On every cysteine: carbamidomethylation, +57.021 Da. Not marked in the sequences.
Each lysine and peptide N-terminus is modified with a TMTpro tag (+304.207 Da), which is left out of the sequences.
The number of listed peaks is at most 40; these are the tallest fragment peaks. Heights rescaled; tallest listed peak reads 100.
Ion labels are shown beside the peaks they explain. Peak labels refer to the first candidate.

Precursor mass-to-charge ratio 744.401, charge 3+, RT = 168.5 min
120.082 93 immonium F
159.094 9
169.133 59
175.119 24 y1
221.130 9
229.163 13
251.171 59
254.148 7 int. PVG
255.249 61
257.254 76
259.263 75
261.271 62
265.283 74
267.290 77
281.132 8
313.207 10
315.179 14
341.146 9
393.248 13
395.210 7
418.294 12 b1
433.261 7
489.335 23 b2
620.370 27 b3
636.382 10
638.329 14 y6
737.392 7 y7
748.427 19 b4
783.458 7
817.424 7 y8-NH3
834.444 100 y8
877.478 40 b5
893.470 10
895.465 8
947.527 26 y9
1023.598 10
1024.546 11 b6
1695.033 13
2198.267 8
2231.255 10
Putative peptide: LAMQEFM(+15.99)ILPVGASTFR (very high)
Matched intensity: 37%; Bonds covered: 11 of 16; Precursor neutral mass: 2230.181 Da; Residues whose order the peaks leave open: M7-I8, G12-F16

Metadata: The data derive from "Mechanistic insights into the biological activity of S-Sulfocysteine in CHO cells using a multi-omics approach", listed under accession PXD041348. Source species: Cricetulus griseus. The sample: run type: fraction series; strain: CHO-K1 GS; material: cells; extract: tryptic peptides, high pH reversed-phase fraction; fraction: fraction 4. Protease: trypsin. What were the spectra measured on? timsTOF Pro.